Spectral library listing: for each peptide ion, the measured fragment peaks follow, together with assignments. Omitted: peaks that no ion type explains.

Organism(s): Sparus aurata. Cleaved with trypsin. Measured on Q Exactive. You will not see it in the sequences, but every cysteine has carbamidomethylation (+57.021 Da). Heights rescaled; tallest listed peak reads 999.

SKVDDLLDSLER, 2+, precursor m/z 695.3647
x 102.055; y 224; annotation immonium E
x 173.128; y 441; annotation internal SL-CO
x 175.118; y 635; annotation y1
x 198.123; y 213; annotation b2-H2O
x 199.107; y 241; annotation b2-NH3
x 201.123; y 446; annotation internal SL
x 216.134; y 999; annotation b2
x 229.118; y 235; annotation internal DL
x 297.192; y 255; annotation b3-H2O
x 315.201; y 350; annotation b3
x 504.276; y 553; annotation y4
x 619.304; y 357; annotation y5
x 651.844; y 246; annotation y11 2+
x 732.386; y 429; annotation y6
x 845.470; y 469; annotation y7
x 960.499; y 392; annotation y8
x 1075.522; y 868; annotation y9
x 1174.592; y 964; annotation y10
Match confidence: 0.99

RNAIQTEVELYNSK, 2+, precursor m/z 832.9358
x 129.102; y 760; annotation y1-H2O
x 130.086; y 311; annotation y1-NH3
x 136.075; y 663; annotation immonium Y
x 147.112; y 531; annotation y1
x 216.133; y 213; annotation y2-H2O
x 234.144; y 771; annotation y2
x 331.160; y 264; annotation y3-NH3
x 348.186; y 641; annotation y3
x 455.270; y 179; annotation b4
x 511.249; y 359; annotation y4
x 521.267; y 232; annotation b9 2+
x 583.331; y 188; annotation b5
x 624.333; y 200; annotation y5
x 813.417; y 448; annotation b7
x 823.928; y 196; annotation p-H2O 2+
x 824.421; y 535; annotation p-NH3 2+
x 912.486; y 311; annotation b8
x 1041.527; y 999; annotation b9
x 1154.609; y 540; annotation b10
x 1289.682; y 219; annotation a11
x 1317.676; y 392; annotation b11
x 1318.679; y 422; annotation b11 M+1
x 1431.711; y 348; annotation b12
Match confidence: 0.99

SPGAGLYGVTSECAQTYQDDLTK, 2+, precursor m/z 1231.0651
x 226.118; y 190; annotation internal PGA
x 242.112; y 241; annotation b3
x 248.160; y 194; annotation y2
x 283.139; y 198; annotation internal PGAG
x 313.150; y 134; annotation b4
x 352.161; y 185; annotation b5-H2O
x 361.244; y 140; annotation y3
x 370.171; y 205; annotation b5
x 396.223; y 237; annotation internal PGAGL
x 455.260; y 501; annotation a6
x 465.244; y 422; annotation b6-H2O
x 476.269; y 305; annotation y4
x 483.254; y 523; annotation b6
x 591.298; y 264; annotation y5
x 618.323; y 225; annotation a7
x 628.306; y 174; annotation b7-H2O
x 646.317; y 314; annotation b7
x 702.328; y 148; annotation y6-NH3
x 703.338; y 181; annotation b8
x 719.355; y 275; annotation y6
x 784.396; y 204; annotation b9-H2O
x 802.408; y 406; annotation b9
x 882.417; y 405; annotation y7
x 983.466; y 514; annotation y8
x 1094.499; y 132; annotation y9-NH3
x 1111.515; y 170; annotation y9
x 1182.562; y 158; annotation y10
x 1183.563; y 162; annotation y10 M+1
x 1342.589; y 341; annotation y11
x 1471.631; y 163; annotation y12
x 1472.639; y 170; annotation y12 M+1
x 1558.663; y 421; annotation y13
x 1659.712; y 999; annotation y14
x 1758.783; y 165; annotation y15
x 1815.801; y 744; annotation y16
x 1978.862; y 384; annotation y17
x 1979.866; y 570; annotation y17 M+1
Match confidence: 0.99